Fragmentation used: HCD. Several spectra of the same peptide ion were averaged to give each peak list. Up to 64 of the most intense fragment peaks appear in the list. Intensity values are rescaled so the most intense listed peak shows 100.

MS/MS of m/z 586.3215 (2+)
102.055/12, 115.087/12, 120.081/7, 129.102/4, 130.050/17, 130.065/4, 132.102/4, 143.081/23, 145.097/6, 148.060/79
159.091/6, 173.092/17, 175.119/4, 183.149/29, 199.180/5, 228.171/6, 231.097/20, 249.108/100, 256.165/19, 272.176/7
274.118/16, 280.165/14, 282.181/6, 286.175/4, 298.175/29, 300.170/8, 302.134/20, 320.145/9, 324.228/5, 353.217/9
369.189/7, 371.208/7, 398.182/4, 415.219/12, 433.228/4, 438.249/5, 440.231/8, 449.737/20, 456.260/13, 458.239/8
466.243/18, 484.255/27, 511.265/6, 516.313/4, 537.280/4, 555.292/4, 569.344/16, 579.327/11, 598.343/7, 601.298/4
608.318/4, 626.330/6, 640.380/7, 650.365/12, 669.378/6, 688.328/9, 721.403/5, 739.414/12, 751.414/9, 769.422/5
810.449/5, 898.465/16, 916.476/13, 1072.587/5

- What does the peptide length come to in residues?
  Number of residues: 11.

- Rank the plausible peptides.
  AAIPLSWLATE (almost certain)

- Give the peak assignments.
  102.055 is imm E, 115.087 is a2, 130.050 is y1-H2O, 143.081 is b2, 145.097 is internal-AT-CO, 148.060 is y1, 159.091 is imm W, 173.092 is internal-AT, 228.171 is a3, 231.097 is y2-H2O, 249.108 is y2, 256.165 is b3, 272.176 is internal-WL-CO, 274.118 is internal-SW, 280.165 is internal-PLS-H2O, 282.181 is internal-AIP, 286.175 is internal-LAT, 298.175 is internal-PLS, 300.170 is internal-WL, 302.134 is y3-H2O, 320.145 is y3, 324.228 is internal-IPL, 353.217 is b4, 371.208 is internal-WLA, 415.219 is y4-H2O, 433.228 is y4, 458.239 is internal-SWLA, 484.255 is internal-PLSW, 601.298 is y5-H2O, 688.328 is y6-H2O, 721.403 is b7-H2O, 739.414 is b7, 898.465 is y8-H2O, 916.476 is y8

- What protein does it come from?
  Uncharacterized protein YgeY (ygeY, P65807), residues 393 to 403.

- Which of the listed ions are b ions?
  b2, b3, b4 and b7.

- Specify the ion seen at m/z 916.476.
  The identity of the m/z 916.476 peak is y8: the last 8 residues (PLSWLATE), charge 1+.

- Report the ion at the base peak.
  It is y2 at m/z 249.108: the last 2 residues (TE), charge 1+.